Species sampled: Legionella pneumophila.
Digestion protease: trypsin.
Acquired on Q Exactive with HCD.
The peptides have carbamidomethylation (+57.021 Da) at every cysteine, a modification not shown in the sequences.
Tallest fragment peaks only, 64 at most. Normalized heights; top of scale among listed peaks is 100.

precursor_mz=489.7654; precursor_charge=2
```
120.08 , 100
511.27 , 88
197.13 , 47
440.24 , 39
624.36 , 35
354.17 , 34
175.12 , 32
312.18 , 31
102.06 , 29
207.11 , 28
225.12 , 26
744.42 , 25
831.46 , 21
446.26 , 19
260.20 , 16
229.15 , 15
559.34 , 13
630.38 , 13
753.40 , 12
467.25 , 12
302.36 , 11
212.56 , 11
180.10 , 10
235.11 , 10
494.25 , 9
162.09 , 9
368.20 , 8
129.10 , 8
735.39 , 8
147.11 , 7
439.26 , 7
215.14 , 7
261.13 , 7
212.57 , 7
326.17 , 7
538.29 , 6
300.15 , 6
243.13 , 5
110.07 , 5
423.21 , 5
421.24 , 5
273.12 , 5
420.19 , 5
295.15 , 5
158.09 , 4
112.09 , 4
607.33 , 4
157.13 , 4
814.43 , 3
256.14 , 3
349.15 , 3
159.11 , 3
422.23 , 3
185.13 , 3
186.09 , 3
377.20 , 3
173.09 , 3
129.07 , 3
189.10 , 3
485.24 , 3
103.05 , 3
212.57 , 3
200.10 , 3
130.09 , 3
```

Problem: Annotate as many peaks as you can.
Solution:
imm F: 120.08
imm E: 102.06
a2: 207.11
y7: 744.42
y8: 831.46
y4: 446.26
y2: 260.20
y5: 559.34
y6: 630.38
b2: 235.11
y1-H2O: 129.10
y1: 147.11
int(IGE): 300.15
int(SNA): 273.12
b4: 420.19
y8-NH3: 814.43
b3: 349.15
y1-NH3: 130.09

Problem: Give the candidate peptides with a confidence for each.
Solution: FSNAIGEIK
Confidence: very strong, 99%

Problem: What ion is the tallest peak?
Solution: You are looking at imm F at m/z 120.08, which corresponds to the immonium ion of phenylalanine.

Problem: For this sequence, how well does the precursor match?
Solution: The error is -2.0 ppm relative to the theoretical m/z of 489.7664.

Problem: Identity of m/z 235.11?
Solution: What appears at m/z 235.11 is b2, namely the first 2 residues (FS), charge 1+.